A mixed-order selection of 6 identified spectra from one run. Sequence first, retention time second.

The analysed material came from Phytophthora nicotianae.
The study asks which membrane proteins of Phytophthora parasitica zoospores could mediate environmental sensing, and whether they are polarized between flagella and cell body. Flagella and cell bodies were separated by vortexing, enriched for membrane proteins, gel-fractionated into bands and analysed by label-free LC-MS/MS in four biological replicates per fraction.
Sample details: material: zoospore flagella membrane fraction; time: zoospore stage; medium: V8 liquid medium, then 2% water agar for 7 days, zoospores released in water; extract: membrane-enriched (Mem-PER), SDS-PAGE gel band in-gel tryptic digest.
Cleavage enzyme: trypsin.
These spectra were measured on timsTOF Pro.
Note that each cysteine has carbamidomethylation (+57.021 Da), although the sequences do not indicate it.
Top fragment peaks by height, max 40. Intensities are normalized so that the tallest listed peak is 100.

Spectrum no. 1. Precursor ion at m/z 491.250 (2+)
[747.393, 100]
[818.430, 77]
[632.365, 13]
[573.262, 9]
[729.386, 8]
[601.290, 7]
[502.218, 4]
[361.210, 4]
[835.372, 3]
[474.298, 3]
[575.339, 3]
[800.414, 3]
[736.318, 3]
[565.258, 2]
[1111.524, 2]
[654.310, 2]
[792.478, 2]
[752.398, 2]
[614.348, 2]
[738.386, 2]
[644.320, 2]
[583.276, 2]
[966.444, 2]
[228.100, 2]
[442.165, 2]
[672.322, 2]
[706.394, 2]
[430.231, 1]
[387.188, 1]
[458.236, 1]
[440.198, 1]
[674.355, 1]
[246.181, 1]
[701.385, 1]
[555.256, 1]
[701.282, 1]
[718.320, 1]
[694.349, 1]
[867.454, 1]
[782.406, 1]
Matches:
1) YAN(deam)GTIDVK - confident, 99%
Interpreted peaks:
ion	m/z
y2	246.181
y3	361.210
internal N(deam)GTI	387.188
y4	474.298
y5	575.339
y6-H2O	614.348
y6	632.365
y7-H2O	729.386
b7	736.318
y7	747.393
y8-H2O	800.414
y8	818.430
Elution time: 12.9 minutes

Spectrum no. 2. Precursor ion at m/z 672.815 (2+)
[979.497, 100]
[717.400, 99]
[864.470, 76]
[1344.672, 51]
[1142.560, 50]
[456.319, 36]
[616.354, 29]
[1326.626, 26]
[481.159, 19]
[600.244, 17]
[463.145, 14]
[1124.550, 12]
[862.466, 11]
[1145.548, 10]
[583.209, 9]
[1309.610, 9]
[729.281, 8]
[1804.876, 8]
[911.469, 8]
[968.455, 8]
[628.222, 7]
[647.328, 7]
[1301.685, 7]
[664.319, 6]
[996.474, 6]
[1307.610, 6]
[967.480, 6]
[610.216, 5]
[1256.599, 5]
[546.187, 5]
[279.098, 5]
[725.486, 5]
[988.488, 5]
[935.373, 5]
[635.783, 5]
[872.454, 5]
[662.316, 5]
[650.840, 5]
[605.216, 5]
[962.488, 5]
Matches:
1) SDYDFTCPLVK - confident, 99%
Interpreted peaks:
ion	m/z
internal DY	279.098
y4	456.319
b4-H2O	463.145
b4	481.159
b5-H2O	610.216
y5	616.354
b5	628.222
y6	717.400
b6	729.281
y7	864.470
y8	979.497
y9-H2O	1124.550
y9	1142.560
Elution time: 28.4 minutes

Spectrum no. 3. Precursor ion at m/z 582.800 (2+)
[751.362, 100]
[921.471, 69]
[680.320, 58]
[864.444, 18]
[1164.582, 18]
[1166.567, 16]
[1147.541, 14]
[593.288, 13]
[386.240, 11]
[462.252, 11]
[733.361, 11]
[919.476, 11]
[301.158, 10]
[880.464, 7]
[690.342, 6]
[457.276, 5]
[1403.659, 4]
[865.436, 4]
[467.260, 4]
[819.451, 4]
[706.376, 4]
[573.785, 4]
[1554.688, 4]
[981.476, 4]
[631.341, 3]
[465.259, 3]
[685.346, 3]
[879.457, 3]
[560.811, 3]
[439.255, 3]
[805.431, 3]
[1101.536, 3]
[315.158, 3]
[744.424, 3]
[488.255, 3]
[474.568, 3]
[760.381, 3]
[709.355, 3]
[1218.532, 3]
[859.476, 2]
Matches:
1) SGVGIASMGVMR - confident, 99%
Interpreted peaks:
ion	m/z
y4	462.252
b6-H2O	467.260
prec-H2O^2	573.785
y5	593.288
y6	680.320
b8-H2O	685.346
y7-H2O	733.361
y7	751.362
b9	760.381
y8	864.444
y9	921.471
Elution time: 25.9 minutes

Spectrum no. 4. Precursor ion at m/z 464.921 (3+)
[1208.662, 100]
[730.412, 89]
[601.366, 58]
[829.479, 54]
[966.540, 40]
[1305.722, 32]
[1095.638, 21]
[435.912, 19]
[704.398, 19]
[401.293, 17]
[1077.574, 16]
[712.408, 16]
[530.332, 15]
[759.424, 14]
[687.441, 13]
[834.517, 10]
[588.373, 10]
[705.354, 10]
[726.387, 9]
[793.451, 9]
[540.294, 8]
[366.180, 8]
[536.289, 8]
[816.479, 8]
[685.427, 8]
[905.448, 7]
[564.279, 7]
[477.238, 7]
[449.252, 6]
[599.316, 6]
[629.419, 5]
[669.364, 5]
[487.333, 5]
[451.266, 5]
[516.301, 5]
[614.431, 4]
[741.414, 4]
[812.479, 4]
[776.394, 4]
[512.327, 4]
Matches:
1) SPLEHVEAEILR - confident, 99%
Interpreted peaks:
ion	m/z
internal EHV	366.180
y3	401.293
y11^3	435.912
y4	530.332
b5	564.279
y5	601.366
internal PLEHVE	705.354
y6-H2O	712.408
y6	730.412
y7	829.479
y8	966.540
y9-H2O	1077.574
y10	1208.662
y11	1305.722
Elution time: 29.2 minutes

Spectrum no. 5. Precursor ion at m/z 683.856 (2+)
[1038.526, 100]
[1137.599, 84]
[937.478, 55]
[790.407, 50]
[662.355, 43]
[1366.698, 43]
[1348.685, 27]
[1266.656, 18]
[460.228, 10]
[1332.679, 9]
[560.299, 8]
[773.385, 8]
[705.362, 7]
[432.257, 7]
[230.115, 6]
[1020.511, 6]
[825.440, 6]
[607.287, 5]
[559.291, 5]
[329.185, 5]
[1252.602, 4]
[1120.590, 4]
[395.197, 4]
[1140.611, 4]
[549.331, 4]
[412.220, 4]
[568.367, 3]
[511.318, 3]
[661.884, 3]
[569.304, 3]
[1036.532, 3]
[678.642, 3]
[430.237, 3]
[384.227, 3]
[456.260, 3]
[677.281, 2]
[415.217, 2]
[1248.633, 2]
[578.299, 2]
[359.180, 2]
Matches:
1) TQVTFQTESAVR - confident, 99%
Interpreted peaks:
ion	m/z
b2	230.115
b3	329.185
b4-H2O	412.220
b4	430.237
y4	432.257
b5-H2O	559.291
y10-H2O^2	560.299
y10^2	569.304
y6	662.355
b6	705.362
y7-NH3	773.385
y7	790.407
y8	937.478
y9-H2O	1020.511
y9	1038.526
y10-NH3	1120.590
y10	1137.599
y11-NH3	1248.633
prec	1366.698
Elution time: 16.7 minutes

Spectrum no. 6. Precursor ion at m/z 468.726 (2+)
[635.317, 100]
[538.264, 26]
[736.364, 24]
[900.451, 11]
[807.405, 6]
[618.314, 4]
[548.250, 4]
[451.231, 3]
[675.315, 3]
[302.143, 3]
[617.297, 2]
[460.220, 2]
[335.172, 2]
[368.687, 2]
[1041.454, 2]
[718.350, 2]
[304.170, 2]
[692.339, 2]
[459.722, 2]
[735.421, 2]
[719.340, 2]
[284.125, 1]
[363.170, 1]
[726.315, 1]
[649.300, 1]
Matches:
1) EATPSFER - confident, 99%
Interpreted peaks:
ion	m/z
b3-H2O	284.125
y6^2	368.687
y3	451.231
prec-H2O^2	459.722
y4	538.264
y5	635.317
y6-H2O	718.350
y6-NH3	719.340
y6	736.364
y7	807.405
Elution time: 11.0 minutes